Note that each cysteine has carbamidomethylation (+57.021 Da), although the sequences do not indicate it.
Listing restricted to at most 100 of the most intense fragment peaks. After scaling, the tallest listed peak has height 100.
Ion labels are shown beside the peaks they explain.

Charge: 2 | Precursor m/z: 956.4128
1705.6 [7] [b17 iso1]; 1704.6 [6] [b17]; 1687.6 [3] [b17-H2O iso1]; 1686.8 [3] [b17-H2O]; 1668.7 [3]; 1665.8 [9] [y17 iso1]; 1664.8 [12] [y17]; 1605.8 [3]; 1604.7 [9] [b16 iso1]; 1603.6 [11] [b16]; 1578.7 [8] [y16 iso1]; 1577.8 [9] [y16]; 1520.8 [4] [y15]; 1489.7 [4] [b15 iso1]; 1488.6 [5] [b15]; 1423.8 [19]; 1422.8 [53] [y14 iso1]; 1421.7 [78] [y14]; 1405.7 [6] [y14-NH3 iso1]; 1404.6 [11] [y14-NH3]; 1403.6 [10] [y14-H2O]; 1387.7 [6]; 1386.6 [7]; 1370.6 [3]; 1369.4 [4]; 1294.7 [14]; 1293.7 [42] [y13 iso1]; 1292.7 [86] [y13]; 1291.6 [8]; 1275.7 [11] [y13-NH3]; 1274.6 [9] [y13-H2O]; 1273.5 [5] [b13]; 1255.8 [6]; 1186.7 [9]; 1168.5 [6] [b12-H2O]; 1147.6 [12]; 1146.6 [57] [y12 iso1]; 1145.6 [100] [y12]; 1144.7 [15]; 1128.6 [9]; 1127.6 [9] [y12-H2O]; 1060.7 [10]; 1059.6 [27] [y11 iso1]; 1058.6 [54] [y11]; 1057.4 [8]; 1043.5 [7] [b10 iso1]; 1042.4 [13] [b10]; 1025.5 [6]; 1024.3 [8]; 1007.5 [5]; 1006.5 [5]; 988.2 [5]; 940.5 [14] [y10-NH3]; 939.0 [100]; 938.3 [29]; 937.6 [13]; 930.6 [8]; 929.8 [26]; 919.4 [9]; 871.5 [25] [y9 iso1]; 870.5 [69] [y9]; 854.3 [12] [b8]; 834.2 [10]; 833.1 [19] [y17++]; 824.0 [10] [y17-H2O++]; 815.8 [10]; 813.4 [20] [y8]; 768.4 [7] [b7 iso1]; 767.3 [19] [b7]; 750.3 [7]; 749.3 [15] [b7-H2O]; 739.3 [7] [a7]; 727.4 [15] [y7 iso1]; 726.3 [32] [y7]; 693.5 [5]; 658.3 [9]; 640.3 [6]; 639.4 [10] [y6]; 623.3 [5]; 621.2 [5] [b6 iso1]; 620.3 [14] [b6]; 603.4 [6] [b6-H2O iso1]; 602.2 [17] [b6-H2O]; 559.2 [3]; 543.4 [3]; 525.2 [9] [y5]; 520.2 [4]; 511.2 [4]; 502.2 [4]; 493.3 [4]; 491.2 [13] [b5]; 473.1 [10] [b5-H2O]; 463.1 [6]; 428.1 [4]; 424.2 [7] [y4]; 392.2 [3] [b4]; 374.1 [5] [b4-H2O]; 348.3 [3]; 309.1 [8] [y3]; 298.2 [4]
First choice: SCSGVEFSTSGSSNTDTGK[+4.0251] - 99%
Theoretical neutral mass: 1910.8102 Da | Cleavages seen: 15 of 18 | Species: Homo sapiens | Measured neutral mass: 1910.811 Da

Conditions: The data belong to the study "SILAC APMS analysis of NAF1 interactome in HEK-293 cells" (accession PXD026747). This one is from Homo sapiens. Recorded for this sample: strain: Flp-In T-REx 293; material: cells; time: 3 h induction. The protease used was trypsin. Instrument: LTQ Orbitrap Elite. Fragment m/z values are accurate only to about 0.5.